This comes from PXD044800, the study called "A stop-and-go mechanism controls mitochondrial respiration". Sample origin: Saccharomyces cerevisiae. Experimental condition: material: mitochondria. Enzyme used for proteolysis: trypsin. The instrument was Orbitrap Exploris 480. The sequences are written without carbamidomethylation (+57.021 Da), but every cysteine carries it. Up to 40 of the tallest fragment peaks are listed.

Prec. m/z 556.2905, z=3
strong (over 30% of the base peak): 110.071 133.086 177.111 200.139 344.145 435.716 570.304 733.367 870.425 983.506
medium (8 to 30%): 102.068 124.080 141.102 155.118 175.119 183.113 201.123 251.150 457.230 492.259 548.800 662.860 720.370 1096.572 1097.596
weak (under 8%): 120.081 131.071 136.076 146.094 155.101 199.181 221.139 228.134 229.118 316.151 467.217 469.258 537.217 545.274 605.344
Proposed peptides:
1. NIDDIILHYTFFR - 99%
Formula: C79H115N19O21; Mass error: -1.1 ppm; Bond coverage: 10 of 12; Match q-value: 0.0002; Protein match: Cytochrome c oxidase assembly protein COX11, mitochondrial (COX11, P19516); Location: 242-254; Residues whose order the peaks leave open: N1-I2
Annotated peaks: 110.07 imm. H | 120.08 imm. F | 136.08 imm. Y | 175.12 y(1) | 200.14 a(2) | 201.12 ID-CO internal | 228.13 b(2) | 229.12 ID internal | 251.15 LH internal | 344.15 IDD internal | 435.72 y(6) 2+ | 457.23 IDDI internal | 469.26 y(3) | 492.26 y(7) 2+ | 548.80 y(8) 2+ | 570.30 y(4) | 605.34 y(9) 2+ | 662.86 y(10) 2+ | 720.37 y(11) 2+ | 733.37 y(5) | 870.43 y(6) | 983.51 y(7)